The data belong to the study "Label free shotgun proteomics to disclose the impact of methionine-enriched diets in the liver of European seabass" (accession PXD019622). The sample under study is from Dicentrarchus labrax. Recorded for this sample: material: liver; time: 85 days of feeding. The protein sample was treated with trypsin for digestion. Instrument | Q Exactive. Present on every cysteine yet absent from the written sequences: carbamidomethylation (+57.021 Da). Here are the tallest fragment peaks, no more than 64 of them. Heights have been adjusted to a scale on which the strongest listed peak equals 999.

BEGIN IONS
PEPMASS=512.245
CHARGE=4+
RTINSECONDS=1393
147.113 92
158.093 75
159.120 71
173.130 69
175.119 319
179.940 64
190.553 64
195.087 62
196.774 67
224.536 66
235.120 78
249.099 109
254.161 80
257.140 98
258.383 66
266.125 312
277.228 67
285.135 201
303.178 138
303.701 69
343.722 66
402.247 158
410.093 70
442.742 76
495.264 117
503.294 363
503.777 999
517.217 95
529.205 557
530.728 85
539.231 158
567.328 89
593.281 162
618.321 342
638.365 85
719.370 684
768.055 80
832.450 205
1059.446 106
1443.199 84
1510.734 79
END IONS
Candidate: HQAQQHDMTHLTDTVQR
Certainty: very strong, 99%
Modifications: none; Calculated mass: 2044.9497 Da; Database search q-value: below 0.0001; Measured neutral mass: 2044.951 Da; Stretches of unproven order: H1-Q2, A3-Q5, H6-T9
Assigned peaks:
175.12 → y1
303.18 → y2
402.25 → y3
503.29 → y4
618.32 → y5
719.37 → y6
832.45 → y7
266.13 → b2
593.28 → b5
539.23 → b9^2
158.09 → y1-17
249.10 → b2-17
1059.45 → b9-18